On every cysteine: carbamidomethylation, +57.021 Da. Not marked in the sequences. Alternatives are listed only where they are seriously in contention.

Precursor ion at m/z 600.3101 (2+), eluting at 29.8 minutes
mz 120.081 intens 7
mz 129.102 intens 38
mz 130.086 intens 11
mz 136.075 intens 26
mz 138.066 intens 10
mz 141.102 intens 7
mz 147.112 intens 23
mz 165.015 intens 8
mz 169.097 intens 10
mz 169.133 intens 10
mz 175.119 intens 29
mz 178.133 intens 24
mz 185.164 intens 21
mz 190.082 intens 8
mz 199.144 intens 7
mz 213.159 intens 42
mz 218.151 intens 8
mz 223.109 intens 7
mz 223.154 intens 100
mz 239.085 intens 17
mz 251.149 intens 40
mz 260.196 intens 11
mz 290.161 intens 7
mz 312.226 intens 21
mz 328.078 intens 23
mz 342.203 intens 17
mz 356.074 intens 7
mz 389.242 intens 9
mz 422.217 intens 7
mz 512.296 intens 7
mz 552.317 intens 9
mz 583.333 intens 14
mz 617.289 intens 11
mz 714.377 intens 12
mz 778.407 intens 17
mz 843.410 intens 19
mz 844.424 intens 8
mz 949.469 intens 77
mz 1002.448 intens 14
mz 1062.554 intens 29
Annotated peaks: 175.119 is y1 +R, 552.317 is y4 +YLT, 778.407 is y6 +PE, 949.469 is y8 +GN, 1062.554 is y9 +I, 251.149 is b2 +HI, 422.217 is b4 +GN, 290.161 is b3-H2O, 223.154 is a2, 136.075 is imm Y
Matches:
  HIGNPEYLTR (near certain)
Mods: none
Formula: C53H82N16O16
Error: -3.2 ppm
Explained intensity: 44%
Backbone bonds with an ion: 5 of 9
Protein's organism: Mus musculus

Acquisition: The sample derives from Mus musculus. The sample: material: male germ cells; fraction: fraction 2. enzyme=trypsin. Instrument: Q Exactive HF; fragmentation: HCD.